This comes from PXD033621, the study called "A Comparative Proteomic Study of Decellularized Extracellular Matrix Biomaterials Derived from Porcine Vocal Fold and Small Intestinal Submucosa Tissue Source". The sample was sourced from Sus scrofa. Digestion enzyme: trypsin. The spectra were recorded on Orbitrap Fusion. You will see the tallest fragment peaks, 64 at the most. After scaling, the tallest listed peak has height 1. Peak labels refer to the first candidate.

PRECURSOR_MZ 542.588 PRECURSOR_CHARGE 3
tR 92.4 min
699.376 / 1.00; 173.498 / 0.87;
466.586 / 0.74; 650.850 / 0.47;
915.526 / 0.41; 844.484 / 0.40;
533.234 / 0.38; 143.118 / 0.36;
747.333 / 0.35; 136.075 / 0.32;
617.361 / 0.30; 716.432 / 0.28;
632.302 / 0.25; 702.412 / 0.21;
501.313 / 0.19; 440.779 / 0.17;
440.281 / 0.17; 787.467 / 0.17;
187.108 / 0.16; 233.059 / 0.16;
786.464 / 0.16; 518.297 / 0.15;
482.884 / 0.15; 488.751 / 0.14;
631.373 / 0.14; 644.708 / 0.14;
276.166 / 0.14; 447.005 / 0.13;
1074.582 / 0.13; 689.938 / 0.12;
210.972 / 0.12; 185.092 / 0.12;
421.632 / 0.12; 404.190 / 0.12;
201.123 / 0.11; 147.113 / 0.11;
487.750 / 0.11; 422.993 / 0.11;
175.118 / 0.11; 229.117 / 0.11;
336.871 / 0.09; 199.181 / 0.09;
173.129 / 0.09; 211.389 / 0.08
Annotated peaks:
* 175.118 = y1
* 404.190 = y3
* 533.234 = y4
* 632.302 = y5
* 747.333 = y6
* 233.059 = b2
* 136.075 = imm Y
Interpretation: AC[Carboxymethyl]LISLGYDVENDR 90%
PTMs: carboxymethylation on C2
Elemental formula: C68H108N18O26S
Calculated monoisotopic mass: 1624.7403 Da
Explained intensity: 16%
Bonds covered: 6 of 13
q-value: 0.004